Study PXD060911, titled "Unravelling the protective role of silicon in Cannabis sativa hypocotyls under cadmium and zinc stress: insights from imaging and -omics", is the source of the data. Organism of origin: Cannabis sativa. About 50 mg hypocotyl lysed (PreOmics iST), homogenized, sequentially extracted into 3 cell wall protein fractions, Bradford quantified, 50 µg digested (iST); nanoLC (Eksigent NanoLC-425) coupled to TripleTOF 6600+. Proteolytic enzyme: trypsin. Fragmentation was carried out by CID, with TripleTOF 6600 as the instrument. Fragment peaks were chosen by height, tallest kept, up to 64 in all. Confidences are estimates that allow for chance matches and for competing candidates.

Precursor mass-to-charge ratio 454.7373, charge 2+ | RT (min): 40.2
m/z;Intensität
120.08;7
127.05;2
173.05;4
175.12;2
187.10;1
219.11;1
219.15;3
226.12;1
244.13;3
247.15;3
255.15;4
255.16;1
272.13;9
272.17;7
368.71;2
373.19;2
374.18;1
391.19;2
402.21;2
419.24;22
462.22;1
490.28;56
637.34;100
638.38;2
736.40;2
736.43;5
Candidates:
  GDVFAFPR (prob. 99%)
Mods: none
Chemical formula: C43H61N11O11
Theoretical neutral mass: 907.4552 Da
Precursor mass error: +5.3 ppm
Share of listed intensity explained: 94%
Stretches of unproven order: G1-D2
Peak annotations:
m/z 175.12: y1
m/z 272.17: y2
m/z 419.24: y3
m/z 490.28: y4
m/z 637.34: y5
m/z 736.43: y6
m/z 368.71: y6 2+
m/z 173.05: b2
m/z 272.13: b3
m/z 255.15: y2-NH3
m/z 402.21: y3-NH3
m/z 244.13: a3
m/z 219.11: FA internal
m/z 219.15: VF-CO internal
m/z 247.15: VF internal
m/z 120.08: immonium F